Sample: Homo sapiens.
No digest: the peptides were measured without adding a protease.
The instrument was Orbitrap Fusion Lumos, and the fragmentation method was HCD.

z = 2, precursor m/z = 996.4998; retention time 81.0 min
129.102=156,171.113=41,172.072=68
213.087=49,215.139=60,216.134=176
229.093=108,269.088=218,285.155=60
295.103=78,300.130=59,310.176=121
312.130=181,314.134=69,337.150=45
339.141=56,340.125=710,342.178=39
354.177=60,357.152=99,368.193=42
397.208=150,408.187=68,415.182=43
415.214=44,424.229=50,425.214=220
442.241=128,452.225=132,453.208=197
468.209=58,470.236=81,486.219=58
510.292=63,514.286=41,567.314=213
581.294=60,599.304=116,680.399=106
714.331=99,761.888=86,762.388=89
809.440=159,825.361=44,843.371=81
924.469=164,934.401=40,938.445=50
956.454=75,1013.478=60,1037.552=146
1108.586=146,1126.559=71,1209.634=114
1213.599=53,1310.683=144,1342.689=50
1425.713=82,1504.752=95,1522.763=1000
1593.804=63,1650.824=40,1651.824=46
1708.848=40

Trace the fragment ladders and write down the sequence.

The precursor ion (m/z 996.4998, charge 2+) has a neutral mass of 1990.985 Da.

The y ions, taken from the C-terminus, build up from water plus a proton (19.018):
y2 310.176: +291.158 = possibly K + Y (order not shown)
y3 397.208: +87.032 = S
y4 510.292: +113.084 = L/I
y5 567.314: +57.022 = G
y6 680.399: +113.085 = L/I
y7 809.440: +129.041 = E
y8 924.469: +115.029 = D
y9 1037.552: +113.083 = L/I
y10 1108.586: +71.034 = A
y11 1209.634: +101.048 = T
y12 1310.683: +101.049 = T
y14 1522.763: +212.080 = possibly D + P (order not shown)
y15 1593.804: +71.041 = A
y16 1650.824: +57.020 = G
Mass difference, last y ion to MH+: 341.17 = an unresolved gap

From the N-terminus, the b series, with one proton (1.007) as its origin:
b2 171.113: +170.106 = possibly A + V, or G + L/I (order not shown)
b3 285.155: +114.042 = N
b4 342.178: +57.023 = G
b ion 470.236: +128.058 = possibly Q, or A + G (order not shown)

These singly charged ions give only part of the sequence: (170.106 Da)NGGA(212.080 Da)TTALDELGLS(291.158 Da). Leu and Ile weigh the same, so both are written L.

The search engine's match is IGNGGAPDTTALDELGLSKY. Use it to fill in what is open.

The gap of 170.106 is IG, calculated 170.106.
The gap of 212.080 is PD, calculated 212.080.
The gap of 291.158 is KY, calculated 291.158.
Peptide mass: 1990.985 Da (calculated).

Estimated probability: 99%
Peaks accounted for: {"171.113": "b2+", "172.072": "internal-GN", "213.087": "internal-PD", "216.134": "internal-SK", "229.093": "internal-GNG", "285.155": "b3+", "300.130": "internal-NGGA", "310.176": "y2+", "314.134": "internal-PDT", "342.178": "b4+", "397.208": "y3+", "415.182": "internal-PDTT", "442.241": "a6+", "452.225": "b6-H2O+", "453.208": "b6-NH3+", "470.236": "b6+", "486.219": "internal-PDTTA", "510.292": "y4+", "567.314": "y5+", "599.304": "internal-PDTTAL", "680.399": "y6+", "761.888": "y14++", "762.388": "y14++ 13C", "809.440": "y7+", "924.469": "y8+", "1037.552": "y9+", "1108.586": "y10+", "1209.634": "y11+", "1310.683": "y12+", "1504.752": "y14-H2O+", "1522.763": "y14+", "1593.804": "y15+", "1650.824": "y16+", "1651.824": "y16+ 13C"}